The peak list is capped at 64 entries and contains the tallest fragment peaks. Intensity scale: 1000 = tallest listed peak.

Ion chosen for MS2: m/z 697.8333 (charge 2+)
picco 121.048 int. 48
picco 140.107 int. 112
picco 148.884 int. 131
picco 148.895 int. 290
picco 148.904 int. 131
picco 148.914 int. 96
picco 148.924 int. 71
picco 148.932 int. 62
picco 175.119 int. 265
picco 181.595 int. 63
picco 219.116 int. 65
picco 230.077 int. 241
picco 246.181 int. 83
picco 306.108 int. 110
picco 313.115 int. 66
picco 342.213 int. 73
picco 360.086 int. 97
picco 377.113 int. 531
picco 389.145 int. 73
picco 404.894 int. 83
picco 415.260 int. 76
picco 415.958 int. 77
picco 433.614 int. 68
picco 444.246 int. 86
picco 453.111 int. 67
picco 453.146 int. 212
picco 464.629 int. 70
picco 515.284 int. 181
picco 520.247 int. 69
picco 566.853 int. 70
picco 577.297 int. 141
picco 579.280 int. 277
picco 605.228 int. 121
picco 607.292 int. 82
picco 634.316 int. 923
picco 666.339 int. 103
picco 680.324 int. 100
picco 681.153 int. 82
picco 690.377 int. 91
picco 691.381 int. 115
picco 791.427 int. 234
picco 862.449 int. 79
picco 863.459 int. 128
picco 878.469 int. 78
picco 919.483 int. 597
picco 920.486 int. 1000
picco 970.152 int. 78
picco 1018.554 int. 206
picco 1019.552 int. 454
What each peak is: y1 175.119, y5 577.297, y6 690.377, y7 791.427, y9 919.483, y10 1018.554, b2 230.077, b3 377.113, b3-64 313.115, b3-17 360.086
Putative IDs:
1. DNM[Oxidation]VGATLSDSLR	99%
Mods: oxidation on M3
Chemical formula: C55H95N17O23S
Precursor mass error: +0.9 ppm
Cleavages seen: 7 of 12
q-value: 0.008
Measured neutral mass: 1393.652 Da

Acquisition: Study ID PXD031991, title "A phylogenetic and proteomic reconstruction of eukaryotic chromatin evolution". Sample conditions: organism: Acanthamoeba castellanii; extract: acid-extracted histones. Proteolytic enzyme: trypsin. Instrument: Orbitrap Fusion Lumos; fragmentation: HCD.